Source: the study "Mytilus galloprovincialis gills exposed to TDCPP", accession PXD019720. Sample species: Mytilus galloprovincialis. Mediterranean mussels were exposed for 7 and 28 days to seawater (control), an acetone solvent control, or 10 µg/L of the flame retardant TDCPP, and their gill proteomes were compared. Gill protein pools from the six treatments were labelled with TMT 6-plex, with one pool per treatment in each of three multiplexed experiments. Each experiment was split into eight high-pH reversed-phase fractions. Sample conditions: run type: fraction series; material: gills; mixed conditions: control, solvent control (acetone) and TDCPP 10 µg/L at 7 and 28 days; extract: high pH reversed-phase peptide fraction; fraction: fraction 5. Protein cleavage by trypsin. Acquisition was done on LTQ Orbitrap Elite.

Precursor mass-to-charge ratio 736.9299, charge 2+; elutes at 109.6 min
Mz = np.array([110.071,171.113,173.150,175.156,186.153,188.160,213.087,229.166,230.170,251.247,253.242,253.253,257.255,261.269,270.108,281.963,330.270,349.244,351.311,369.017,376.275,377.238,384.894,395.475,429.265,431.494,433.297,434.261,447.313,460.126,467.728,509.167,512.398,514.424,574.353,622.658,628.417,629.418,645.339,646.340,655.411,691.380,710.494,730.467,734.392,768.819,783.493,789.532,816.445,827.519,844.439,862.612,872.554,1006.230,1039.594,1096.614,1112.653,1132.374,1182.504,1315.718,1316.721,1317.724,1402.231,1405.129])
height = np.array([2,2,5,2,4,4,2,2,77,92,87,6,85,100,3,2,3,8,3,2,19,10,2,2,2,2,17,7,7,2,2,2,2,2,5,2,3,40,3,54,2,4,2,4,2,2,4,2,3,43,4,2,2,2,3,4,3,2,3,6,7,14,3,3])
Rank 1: [+229.1629]-FGPDPTPVGK[+229.1629], 99%
Calculated mass: 1471.8441 Da
Cleavages seen: 7 of 9
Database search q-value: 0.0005
Protein: Protein phosphatase 1 regulatory subunit 32 (MGAL_10B083336, A0A8B6DUH0)
Position in protein: 378-387
Protein's organism: Mytilus galloprovincialis
Order taken from the database: P3-D4, P7-V8
Labelled peaks: y1 at 376.28; y2 at 433.30; y4 at 629.42; y5 at 730.47; y6 at 827.52; y8 at 1039.59; y9 at 1096.61; b1 at 377.24; b2 at 434.26; b4 at 646.34; b6 at 844.44; a1 at 349.24; a6 at 816.45; int GPD at 270.11; cleaved tag at 230.17